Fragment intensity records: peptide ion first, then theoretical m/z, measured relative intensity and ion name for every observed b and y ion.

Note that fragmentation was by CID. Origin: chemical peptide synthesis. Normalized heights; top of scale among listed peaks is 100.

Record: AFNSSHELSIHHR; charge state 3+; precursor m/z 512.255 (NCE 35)
175.119 4 y1
219.113 8 b2
225.122 2 y3++
281.664 1 y4++
312.178 5 y2
333.156 2 b3
381.722 4 y6++
387.164 1 b7++
420.188 10 b4
443.706 2 b8++
446.243 4 y7++
449.237 7 y3
487.222 8 b9++
507.220 2 b5
543.764 1 b10++
558.289 6 y9++
562.321 3 y4
601.805 12 y10++
612.294 4 b11++
644.279 3 b6
649.353 9 y5
658.826 100 y11++
680.823 7 b12++
732.361 5 y12++
762.437 3 y6
773.321 2 b7
891.480 1 y7
973.437 2 b9

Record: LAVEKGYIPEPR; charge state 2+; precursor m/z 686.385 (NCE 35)
272.172 39 y2
284.197 3 b3
299.682 1 b6++
401.214 1 y3
413.239 12 b4
480.269 12 y8++
498.267 46 y4
541.334 6 b5
544.790 9 y9++
594.325 32 y10++
598.356 5 b6
599.329 2 b11++
611.351 19 y5
629.843 7 y11++
761.419 11 b7
774.414 16 y6
831.436 100 y7
874.503 34 b8
959.531 22 y8
971.556 1 b9
1088.573 9 y9
1100.599 38 b10
1187.642 2 y10

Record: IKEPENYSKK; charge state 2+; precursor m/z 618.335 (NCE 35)
242.186 11 b2
362.240 3 y3
371.229 37 b3
433.224 4 y7++
481.235 5 b8++
497.746 4 y8++
525.303 2 y4
545.282 4 b9++
561.793 26 y9++
597.324 11 b5
639.346 10 y5
865.441 100 y7
961.463 8 b8
994.484 58 y8
1089.557 12 b9

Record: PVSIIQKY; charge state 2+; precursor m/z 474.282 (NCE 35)
182.081 7 y1
197.128 24 b2
284.160 8 b3
310.176 12 y2
383.745 5 b7++
397.245 10 b4
438.235 7 y3
510.329 10 b5
551.319 19 y4
638.387 18 b6
664.403 9 y5
751.435 100 y6
766.482 13 b7
850.503 7 y7

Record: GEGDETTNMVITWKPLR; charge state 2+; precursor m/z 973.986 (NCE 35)
288.203 2 y2
385.256 45 y3
488.162 11 b5
513.351 36 y4
572.339 3 y9++
589.210 9 b6
629.360 3 y10++
679.884 3 y11++
690.258 3 b7
699.430 38 y5
730.408 9 y12++
781.861 2 b14++
794.929 20 y13++
800.478 100 y6
804.301 7 b8
830.388 1 b15++
852.443 6 y14++
880.954 49 y15++
886.930 2 b16++
913.562 81 y7
935.341 8 b9
945.475 8 y16++
1012.630 42 y8
1034.410 11 b10
1143.671 47 y9
1147.494 15 b11
1248.541 7 b12
1257.714 18 y10
1358.761 13 y11
1434.621 10 b13
1459.809 7 y12
1562.716 10 b14
1772.852 6 b16

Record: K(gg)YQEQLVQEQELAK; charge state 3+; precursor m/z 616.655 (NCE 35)
218.150 6 y2
331.234 4 y3
332.158 1 b4++
396.188 5 b5++
406.208 7 b2
423.222 21 y7++
452.730 47 b6++
460.277 11 y4
472.756 28 y8++
502.264 79 b7++
529.298 8 y9++
534.267 9 b3
566.293 19 b8++
588.335 17 y5
593.327 4 y10++
630.815 7 b9++
657.849 2 y11++
663.310 5 b4
694.844 14 b10++
717.378 35 y6
721.878 5 y12++
759.365 8 b11++
791.368 13 b5
815.907 18 b12++
845.436 100 y7
851.426 28 b13++
904.452 32 b6
944.505 19 y8
1003.521 15 b7
1057.589 3 y9
1131.579 2 b8

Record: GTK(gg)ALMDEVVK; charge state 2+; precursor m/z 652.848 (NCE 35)
246.181 6 y2
295.163 1 y5++
345.250 6 y3
401.214 33 b3
416.205 2 b7++
417.225 3 y7++
452.744 2 y8++
472.251 28 b4
474.292 56 y4
480.726 2 b8++
530.261 8 b9++
573.813 100 y9++
579.795 5 b10++
585.336 32 b5
589.319 33 y5
624.337 35 y10++
716.376 18 b6
720.360 57 y6
831.403 12 b7
833.444 58 y7
904.481 82 y8
960.445 3 b8
1059.514 10 b9
1146.619 2 y9
1158.582 21 b10

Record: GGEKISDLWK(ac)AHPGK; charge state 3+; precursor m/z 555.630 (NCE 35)
186.598 4 b4++
204.134 8 y2
244.093 2 b3
255.145 2 y5++
301.187 78 y3
340.198 14 y6++
344.169 2 b7++
372.188 4 b4
400.711 1 b8++
433.238 23 y7++
438.246 18 y4
485.272 13 b5
489.780 74 y8++
493.751 12 b9++
509.283 68 y5
547.293 11 y9++
572.304 3 b6
578.803 20 b10++
590.809 8 y10++
614.322 9 b11++
647.351 24 y11++
679.389 72 y6
682.852 100 b12++
687.331 49 b7
711.399 15 y12++
731.378 5 b13++
759.889 7 b14++
775.920 2 y13++
800.415 57 b8
865.468 17 y7
978.552 1 y8
986.494 13 b9
1156.600 3 b10
1227.637 9 b11

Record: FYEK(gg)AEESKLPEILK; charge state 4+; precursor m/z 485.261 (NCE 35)
147.113 5 y1
187.144 7 y3++
251.665 1 y4++
260.197 5 y2
300.192 22 y5++
309.867 2 y8+++
311.139 41 b2
341.663 16 b4++
352.882 4 y9+++
356.734 10 y6++
373.281 14 y3
377.182 33 b5++
395.896 5 y10+++
409.528 5 b9+++
419.575 51 y11+++
420.781 16 y7++
440.182 25 b3
441.703 50 b6++
447.222 30 b10+++
464.297 90 y8++
479.573 3 b11+++
500.287 21 y12+++
502.324 6 y4
506.225 18 b7++
522.588 9 b12+++
528.819 96 y9++
543.302 100 y13+++
549.741 2 b8++
560.282 11 b13+++
593.340 65 y10++
597.656 87 y14+++
597.977 64 b14+++
599.376 38 y5
613.788 24 b9++
628.858 59 y11++
670.330 52 b10++
682.320 11 b4
712.460 11 y6
718.856 2 b11++
749.927 4 y12++
753.357 14 b5
783.378 7 b12++
814.449 1 y13++
839.920 9 b13++
840.555 4 y7
882.399 4 b6
895.980 3 y14++

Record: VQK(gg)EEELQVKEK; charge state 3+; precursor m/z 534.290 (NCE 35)
228.134 9 b2
276.155 2 y2
372.734 14 y6++
404.250 4 y3
429.204 5 b6++
437.256 8 y7++
470.272 7 b3
485.746 6 b7++
501.777 11 y8++
503.319 14 y4
549.775 1 b8++
566.298 8 y9++
599.315 2 b4
631.377 11 y5
687.367 100 y10++
727.878 6 b11++
728.357 8 b5
744.461 9 y6
751.396 43 y11++
857.400 6 b6
873.504 2 y7
970.484 1 b7
1098.543 1 b8

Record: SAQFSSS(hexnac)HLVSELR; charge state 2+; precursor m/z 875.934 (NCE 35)
287.135 4 b3
288.203 44 y2
417.246 6 y3
427.248 5 y7++
434.203 17 b4
504.278 80 y4
518.223 4 b8++
521.235 13 b5
572.304 5 y8++
603.346 60 y5
608.267 7 b6
624.299 2 b10++
659.336 24 y10++
716.430 35 y6
732.870 16 y11++
788.878 29 b13++
796.899 28 y12++
832.418 84 y13++
853.489 100 y7
898.379 2 b7
1035.438 8 b8
1143.600 18 y8
1148.522 24 b9
1230.632 37 y9
1247.590 61 b10
1317.664 16 y10
1334.622 2 b11
1463.665 28 b12
1464.733 10 y11
1576.749 13 b13